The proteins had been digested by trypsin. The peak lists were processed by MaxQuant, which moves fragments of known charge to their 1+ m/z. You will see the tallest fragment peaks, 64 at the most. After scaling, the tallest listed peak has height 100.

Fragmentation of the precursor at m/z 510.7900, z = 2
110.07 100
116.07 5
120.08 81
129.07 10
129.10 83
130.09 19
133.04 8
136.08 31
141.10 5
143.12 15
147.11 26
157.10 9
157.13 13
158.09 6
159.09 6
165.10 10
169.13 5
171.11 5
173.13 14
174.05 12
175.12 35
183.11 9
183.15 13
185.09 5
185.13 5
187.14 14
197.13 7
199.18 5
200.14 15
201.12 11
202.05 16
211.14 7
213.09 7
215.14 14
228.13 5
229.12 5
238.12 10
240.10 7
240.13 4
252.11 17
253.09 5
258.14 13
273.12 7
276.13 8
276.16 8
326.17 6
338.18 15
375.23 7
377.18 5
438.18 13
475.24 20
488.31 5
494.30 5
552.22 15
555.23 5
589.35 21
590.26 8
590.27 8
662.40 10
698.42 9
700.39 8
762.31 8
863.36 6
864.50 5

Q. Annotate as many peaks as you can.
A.
immonium F 120.08
a2 129.10
y1-17 130.09
y1 147.11
b2 157.10
y2-18 258.14
y2 276.16
y3 375.23
internal FQT 377.18
y4 488.31
y5 589.35
y6-17 700.39

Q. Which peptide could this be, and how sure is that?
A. GVFQTLVEK (confidence 99%)

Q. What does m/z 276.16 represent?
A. For m/z 276.16, the assignment is y2: the last 2 residues (EK), charge 1+.